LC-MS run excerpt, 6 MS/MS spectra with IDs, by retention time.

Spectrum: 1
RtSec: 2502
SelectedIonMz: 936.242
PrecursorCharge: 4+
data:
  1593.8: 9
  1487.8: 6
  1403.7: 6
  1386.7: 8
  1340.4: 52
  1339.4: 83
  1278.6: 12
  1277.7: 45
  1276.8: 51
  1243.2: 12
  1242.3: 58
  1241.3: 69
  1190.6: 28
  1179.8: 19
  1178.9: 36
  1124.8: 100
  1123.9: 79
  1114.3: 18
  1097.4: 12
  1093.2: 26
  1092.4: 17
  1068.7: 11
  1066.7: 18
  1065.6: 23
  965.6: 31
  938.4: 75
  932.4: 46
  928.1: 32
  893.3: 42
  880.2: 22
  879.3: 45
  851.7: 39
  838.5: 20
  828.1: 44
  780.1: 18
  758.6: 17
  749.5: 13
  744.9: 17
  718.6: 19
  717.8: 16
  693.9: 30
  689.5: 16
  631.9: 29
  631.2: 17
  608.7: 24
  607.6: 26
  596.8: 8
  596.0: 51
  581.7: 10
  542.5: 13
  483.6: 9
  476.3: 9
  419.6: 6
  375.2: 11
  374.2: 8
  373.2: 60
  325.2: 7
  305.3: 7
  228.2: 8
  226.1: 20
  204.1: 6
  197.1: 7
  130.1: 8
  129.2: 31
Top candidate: RTDPATPVVKPVPEAPKGGEAEEPVPKPYSQDLSR, probability 0.90
Calculated monoisotopic mass: 3740.9374 Da | Backbone bonds with an ion: 12 of 34 | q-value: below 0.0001 | From protein: Protein bassoon (Bsn, O88737) | Protein's organism: Mus musculus | Neutral mass: 3740.939 Da | Order taken from the database: R1-D3, P4-V8, V9-K10, P13-E14, P16-E22, P24-V25, P26-K27, P28-D32, L33-R35
Annotation:
375.2,y3
965.6,y8
483.6,y8^2
1190.6,y10
596.0,y10^2
1386.7,y12
693.9,y12^2
758.6,y13^2
1092.4,y20^2
1241.3,y23^2
828.1,y23^3
1339.4,y25^2
893.3,y25^3
1123.9,y32^3
373.2,b3
838.5,b8
419.6,b8^2
1065.6,b10
581.7,b11^2
631.2,b12^2
1487.8,b14
744.9,b14^2
780.1,b15^2
1114.3,b22^2
1178.9,b23^2
1276.8,b25^2
851.7,b25^3
129.2,a1
374.2,b3 M+1
1066.7,b10 M+1

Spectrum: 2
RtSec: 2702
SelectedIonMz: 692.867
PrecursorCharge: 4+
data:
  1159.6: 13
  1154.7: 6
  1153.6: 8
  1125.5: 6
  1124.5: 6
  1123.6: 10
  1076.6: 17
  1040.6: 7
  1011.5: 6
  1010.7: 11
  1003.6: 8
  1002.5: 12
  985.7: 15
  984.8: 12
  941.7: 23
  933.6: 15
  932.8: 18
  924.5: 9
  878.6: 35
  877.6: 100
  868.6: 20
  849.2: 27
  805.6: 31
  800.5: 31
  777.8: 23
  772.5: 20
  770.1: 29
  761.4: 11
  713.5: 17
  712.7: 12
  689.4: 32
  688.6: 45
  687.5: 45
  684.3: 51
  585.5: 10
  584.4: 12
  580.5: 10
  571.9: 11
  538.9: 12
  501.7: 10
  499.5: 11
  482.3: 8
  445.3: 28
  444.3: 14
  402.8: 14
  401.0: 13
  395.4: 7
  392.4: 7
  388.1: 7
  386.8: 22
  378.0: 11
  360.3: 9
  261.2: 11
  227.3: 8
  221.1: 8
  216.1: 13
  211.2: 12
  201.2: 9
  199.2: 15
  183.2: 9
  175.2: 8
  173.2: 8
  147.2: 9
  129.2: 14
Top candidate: WRSLGSLSQGSANATVLDVAQTGGHKK, probability 0.90
Calculated monoisotopic mass: 2767.4365 Da | Backbone bonds with an ion: 10 of 26 | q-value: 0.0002 | From protein: Rap guanine nucleotide exchange factor 2 (Rapgef2, Q8CHG7) | Protein's organism: Mus musculus | Neutral mass: 2767.439 Da | Order taken from the database: W1-S6, N13-V16, D18-K26
Annotation:
147.2,y1
1040.6,y10
1153.6,y11
770.1,y15^2
805.6,y16^2
849.2,y17^2
877.6,y18^2
941.7,y19^2
687.5,b6
800.5,b7
401.0,b7^2
444.3,b8^2
1159.6,b11
580.5,b11^2
395.4,y3-NH3
772.5,a7
1154.7,y11 M+1

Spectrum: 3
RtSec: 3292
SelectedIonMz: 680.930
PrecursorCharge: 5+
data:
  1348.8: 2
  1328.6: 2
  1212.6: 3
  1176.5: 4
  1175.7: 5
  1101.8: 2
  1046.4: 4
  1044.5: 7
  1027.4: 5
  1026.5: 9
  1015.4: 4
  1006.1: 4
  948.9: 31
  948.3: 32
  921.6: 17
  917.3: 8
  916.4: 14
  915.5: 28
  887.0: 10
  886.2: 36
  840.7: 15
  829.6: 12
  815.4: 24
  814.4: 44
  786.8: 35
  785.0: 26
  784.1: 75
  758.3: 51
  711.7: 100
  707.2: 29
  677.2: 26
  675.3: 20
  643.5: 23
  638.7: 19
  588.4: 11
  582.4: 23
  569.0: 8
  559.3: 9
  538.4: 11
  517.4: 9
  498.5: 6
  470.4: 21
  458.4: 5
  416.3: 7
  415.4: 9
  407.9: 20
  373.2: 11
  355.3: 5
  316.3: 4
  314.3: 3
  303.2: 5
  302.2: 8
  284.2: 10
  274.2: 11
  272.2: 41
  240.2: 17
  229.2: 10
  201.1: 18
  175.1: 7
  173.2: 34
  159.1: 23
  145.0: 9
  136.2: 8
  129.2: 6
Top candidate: GSLDWPEEERGSGLAHLPSSNHETPEATLAGR, probability 0.90
Calculated monoisotopic mass: 3399.6080 Da | Backbone bonds with an ion: 11 of 31 | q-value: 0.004 | From protein: Centrosomal protein of 170 kDa protein B (Cep170b, Q80U49) | Protein's organism: Mus musculus | Neutral mass: 3399.614 Da | Order taken from the database: G1-S2, L3-D4, P6-H16, P18-H22, P25-E26, T28-G31
Annotation:
175.1,y1
517.4,y5
588.4,y6
814.4,y8
407.9,y8^2
915.5,y9
458.4,y9^2
1044.5,y10
784.1,y15^2
840.7,y16^2
948.3,y27^3
145.0,b2
373.2,b4
559.3,b5
829.6,b23^3
1026.5,y10-H2O
240.2,b3-H2O
355.3,b4-H2O
1015.4,a9
786.8,y23^3 or b22^3
159.1,immonium W
815.4,y8 M+1
916.4,y9 M+1

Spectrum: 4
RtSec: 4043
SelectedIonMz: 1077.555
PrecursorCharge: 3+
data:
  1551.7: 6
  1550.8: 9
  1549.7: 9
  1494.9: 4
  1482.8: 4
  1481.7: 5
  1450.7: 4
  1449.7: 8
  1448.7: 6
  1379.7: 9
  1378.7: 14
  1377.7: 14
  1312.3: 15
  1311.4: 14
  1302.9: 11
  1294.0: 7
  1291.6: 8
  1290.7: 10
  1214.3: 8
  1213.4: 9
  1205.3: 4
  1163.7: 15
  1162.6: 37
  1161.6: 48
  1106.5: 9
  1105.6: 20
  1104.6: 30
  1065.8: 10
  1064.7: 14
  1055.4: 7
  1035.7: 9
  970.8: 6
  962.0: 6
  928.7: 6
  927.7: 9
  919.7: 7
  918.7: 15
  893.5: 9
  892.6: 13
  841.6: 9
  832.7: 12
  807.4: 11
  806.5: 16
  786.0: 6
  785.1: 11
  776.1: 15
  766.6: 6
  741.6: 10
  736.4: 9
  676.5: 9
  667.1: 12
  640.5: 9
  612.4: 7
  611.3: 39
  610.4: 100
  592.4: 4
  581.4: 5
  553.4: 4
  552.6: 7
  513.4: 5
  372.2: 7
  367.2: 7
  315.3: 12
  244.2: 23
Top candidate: GASRPPAVSAGLNTAMSITASEGPNSPVPPTAPK, probability 0.99
Calculated monoisotopic mass: 3229.6401 Da | Backbone bonds with an ion: 18 of 33 | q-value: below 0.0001 | From protein: Melanoma-associated antigen E1 (Magee1, Q6PCZ4) | Protein's organism: Mus musculus | Neutral mass: 3229.643 Da | Order taken from the database: G1-R4, P5-V8, S9-L12, N13-T14, A15-M16, P24-N25, P27-V28, P30-T31, P33-K34
Annotation:
244.2,y2
315.3,y3
513.4,y5
610.4,y6
806.5,y8
893.5,y9
1104.6,y11
1161.6,y12
581.4,y12^2
1290.7,y13
1377.7,y14
1448.7,y15
1549.7,y16
372.2,b4
736.4,b8
1064.7,b12
640.5,b14^2
1481.7,b16
741.6,b16^2
785.1,b17^2
841.6,b18^2
927.7,b20^2
1035.7,b22^2
1213.4,b26^2
1311.4,b28^2
592.4,y6-H2O
962.0,b21-H2O^2
1449.7,b31-H2O^2
611.3,y6 M+1
1065.8,b12 M+1
1105.6,y11 M+1
1162.6,y12 M+1
1291.6,y13 M+1
1378.7,y14 M+1
1482.8,b16 M+1
1550.8,y16 M+1

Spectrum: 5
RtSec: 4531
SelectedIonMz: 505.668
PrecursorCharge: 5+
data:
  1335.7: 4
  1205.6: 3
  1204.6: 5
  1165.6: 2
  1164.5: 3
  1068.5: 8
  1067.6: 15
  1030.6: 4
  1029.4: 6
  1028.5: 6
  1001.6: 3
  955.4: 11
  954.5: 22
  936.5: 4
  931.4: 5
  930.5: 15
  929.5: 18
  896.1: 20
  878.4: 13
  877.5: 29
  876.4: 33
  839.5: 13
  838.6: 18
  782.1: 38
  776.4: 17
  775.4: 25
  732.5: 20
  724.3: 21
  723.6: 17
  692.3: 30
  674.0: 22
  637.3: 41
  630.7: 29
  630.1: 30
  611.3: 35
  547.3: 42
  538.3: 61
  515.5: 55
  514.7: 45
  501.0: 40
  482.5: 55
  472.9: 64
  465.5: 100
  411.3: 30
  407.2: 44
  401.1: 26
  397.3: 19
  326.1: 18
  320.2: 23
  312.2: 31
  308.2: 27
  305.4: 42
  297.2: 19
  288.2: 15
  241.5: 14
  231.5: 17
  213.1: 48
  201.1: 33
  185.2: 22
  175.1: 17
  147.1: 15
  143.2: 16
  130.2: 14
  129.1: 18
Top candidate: GLHVMVPDIVQMHIETLEAVHR, probability 0.99
Calculated monoisotopic mass: 2523.3090 Da | Backbone bonds with an ion: 18 of 21 | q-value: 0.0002 | From protein: Myotubularin-related protein 5 (Sbf1, Q6ZPE2) | Protein's organism: Mus musculus | Neutral mass: 2523.304 Da | Order taken from the database: G1-H3, E15-T16
Annotation:
175.1,y1
312.2,y2
411.3,y3
482.5,y4
611.3,y5
724.3,y6
954.5,y8
1067.6,y9
1204.6,y10
1335.7,y11
732.5,y12^2
782.1,y13^2
838.6,y14^2
896.1,y15^2
630.1,y16^3
308.2,b3
407.2,b4
538.3,b5
637.3,b6
936.5,y8-H2O
723.6,y12-H2O^2
143.2,a2
955.4,y8 M+1
1068.5,y9 M+1
1205.6,y10 M+1

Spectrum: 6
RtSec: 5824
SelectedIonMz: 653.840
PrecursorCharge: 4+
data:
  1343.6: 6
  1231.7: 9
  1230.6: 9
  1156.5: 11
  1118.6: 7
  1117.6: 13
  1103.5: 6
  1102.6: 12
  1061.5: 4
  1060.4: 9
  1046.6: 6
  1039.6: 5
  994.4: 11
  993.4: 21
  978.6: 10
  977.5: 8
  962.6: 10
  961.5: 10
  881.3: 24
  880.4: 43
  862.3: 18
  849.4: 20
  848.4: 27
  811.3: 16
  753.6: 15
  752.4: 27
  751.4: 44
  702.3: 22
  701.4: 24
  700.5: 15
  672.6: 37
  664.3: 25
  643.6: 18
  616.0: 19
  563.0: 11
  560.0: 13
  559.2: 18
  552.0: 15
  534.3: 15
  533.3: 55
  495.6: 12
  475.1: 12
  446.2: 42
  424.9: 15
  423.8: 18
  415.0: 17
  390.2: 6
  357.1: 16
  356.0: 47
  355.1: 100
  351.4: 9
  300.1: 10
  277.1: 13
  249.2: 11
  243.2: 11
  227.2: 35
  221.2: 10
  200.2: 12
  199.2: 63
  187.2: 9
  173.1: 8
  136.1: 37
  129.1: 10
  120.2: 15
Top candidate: IIPNHELVGELAGLYLESMSPSSR, probability 0.99
Calculated monoisotopic mass: 2611.3316 Da | Backbone bonds with an ion: 10 of 23 | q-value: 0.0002 | From protein: WD repeat-containing protein 81 (Wdr81, Q5ND34) | Protein's organism: Mus musculus | Neutral mass: 2611.331 Da | Order taken from the database: P3-E10, L11-G13, P21-R24
Annotation:
446.2,y4
533.3,y5
664.3,y6
751.4,y7
880.4,y8
993.4,y9
1156.5,y10
227.2,b2
1102.6,b10
552.0,b10^2
1343.6,b13
672.6,b13^2
199.2,a2
136.1,immonium Y
534.3,y5 M+1
752.4,y7 M+1
881.3,y8 M+1
994.4,y9 M+1
1103.5,b10 M+1

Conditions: The sample was taken from Mus musculus. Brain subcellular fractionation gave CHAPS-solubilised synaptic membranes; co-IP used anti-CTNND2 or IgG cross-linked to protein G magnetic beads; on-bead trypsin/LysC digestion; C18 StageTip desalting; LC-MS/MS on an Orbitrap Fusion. Digested with trypsin. Instrument: Orbitrap Fusion; fragmentation: HCD. Fragments were measured at unit resolution, so match them within 0.5 m/z.